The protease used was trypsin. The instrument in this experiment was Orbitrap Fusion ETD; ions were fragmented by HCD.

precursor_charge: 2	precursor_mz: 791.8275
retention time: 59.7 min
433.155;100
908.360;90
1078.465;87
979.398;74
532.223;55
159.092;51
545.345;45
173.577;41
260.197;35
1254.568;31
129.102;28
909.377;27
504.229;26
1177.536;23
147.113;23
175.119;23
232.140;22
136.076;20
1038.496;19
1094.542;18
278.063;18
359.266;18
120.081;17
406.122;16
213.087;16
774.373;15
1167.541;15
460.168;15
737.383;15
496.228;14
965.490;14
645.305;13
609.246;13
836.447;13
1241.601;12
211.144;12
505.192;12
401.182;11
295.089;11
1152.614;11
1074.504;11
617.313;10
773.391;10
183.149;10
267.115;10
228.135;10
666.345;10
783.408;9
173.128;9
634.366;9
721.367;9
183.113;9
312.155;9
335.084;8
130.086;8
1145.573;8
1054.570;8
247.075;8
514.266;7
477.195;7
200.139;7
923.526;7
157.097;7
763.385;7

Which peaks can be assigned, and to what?
y1 +R at 175.119; y2 +G at 232.140; y5 +MMD at 609.246; y8 +PSD at 908.360; y9 +A at 979.398; y10 +V at 1078.465; y11 +V at 1177.536; b3 +AGC(mmts) at 278.063; b4 +Q at 406.122; b5 +V at 505.192; a5 at 477.195; internal GC(mmts)Q at 335.084

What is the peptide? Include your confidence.
AGC(mmts)QVVAPSDMMDGR, very strong, 99%
Probably mixed in: ETVSEESNVLC(mmts)LSK [z=2] - y1 at 147.113; y4 at 496.228; y9 at 1038.496; y10 at 1167.541; y11 at 1254.568